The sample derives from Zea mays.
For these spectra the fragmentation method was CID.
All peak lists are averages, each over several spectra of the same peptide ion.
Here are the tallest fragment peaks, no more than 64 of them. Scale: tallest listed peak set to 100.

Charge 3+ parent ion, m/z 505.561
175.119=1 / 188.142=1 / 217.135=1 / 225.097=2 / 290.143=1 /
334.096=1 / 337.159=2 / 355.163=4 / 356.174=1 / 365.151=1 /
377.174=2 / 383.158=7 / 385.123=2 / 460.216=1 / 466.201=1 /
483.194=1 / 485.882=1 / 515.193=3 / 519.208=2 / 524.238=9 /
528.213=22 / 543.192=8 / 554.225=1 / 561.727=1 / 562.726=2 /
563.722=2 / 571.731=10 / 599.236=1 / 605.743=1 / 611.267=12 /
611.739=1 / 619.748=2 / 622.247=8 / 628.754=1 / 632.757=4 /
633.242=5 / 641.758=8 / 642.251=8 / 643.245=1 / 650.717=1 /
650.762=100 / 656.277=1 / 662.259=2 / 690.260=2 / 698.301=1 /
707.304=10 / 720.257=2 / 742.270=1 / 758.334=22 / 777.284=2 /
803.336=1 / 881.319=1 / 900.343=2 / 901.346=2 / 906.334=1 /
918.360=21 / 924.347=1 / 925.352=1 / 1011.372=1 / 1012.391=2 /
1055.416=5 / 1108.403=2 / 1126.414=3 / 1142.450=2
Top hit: TIGTSHC(+57.02)FSFSDR
ID confidence: secure
Modifications: carbamidomethylation on C7
Chemical formula: C64H95N19O22S
Calculated mass: 1513.6620 Da
Residues the ladder does not order: none
What each peak is: y11++ = 650.762, y6 = 758.334, y8++ = 528.213, y7 = 918.360, y5 = 611.267, y9++ = 571.731, y12++ = 707.304, y4 = 524.238, y11-H2O++ = 641.758, y11-NH3++ = 642.251, y10++ = 622.247, internal-GTSH = 383.158, y8 = 1055.416, internal-SHC(+57.02) = 385.123, internal-SH = 225.097, y3 = 377.174, y9-H2O++ = 562.726, y7-NH3 = 901.346, y9 = 1142.450, y7-H2O = 900.343, y8-H2O++ = 519.208, y12-H2O++ = 698.301, y2 = 290.143, y1 = 175.119